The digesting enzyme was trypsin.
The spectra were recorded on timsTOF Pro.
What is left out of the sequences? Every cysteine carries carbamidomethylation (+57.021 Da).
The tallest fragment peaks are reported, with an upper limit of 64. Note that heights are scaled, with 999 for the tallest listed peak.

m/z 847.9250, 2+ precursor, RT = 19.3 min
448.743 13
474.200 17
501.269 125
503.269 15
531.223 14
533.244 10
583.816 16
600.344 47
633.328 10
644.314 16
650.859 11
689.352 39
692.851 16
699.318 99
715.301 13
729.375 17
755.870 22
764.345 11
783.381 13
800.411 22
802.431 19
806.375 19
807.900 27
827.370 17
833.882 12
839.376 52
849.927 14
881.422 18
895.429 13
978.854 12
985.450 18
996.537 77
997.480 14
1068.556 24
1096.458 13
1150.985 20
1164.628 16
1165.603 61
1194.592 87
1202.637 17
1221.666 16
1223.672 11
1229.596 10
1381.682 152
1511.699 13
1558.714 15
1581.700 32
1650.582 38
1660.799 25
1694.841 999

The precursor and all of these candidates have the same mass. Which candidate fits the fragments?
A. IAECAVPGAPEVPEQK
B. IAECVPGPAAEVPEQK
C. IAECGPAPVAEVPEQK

Answer: C, IAECGPAPVAEVPEQK. b and y ions matched: 9 for A, 10 for B and 14 for C.

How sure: near certain
Labelled peaks:
501.27,y4
600.34,y5
729.38,y6
800.41,y7
996.54,y9
1164.63,y11
1221.67,y12
1381.68,y13
755.87,y14^2+
474.20,b4
531.22,b5
699.32,b7
895.43,b9
1194.59,b12
783.38,y7-17
1694.84,parent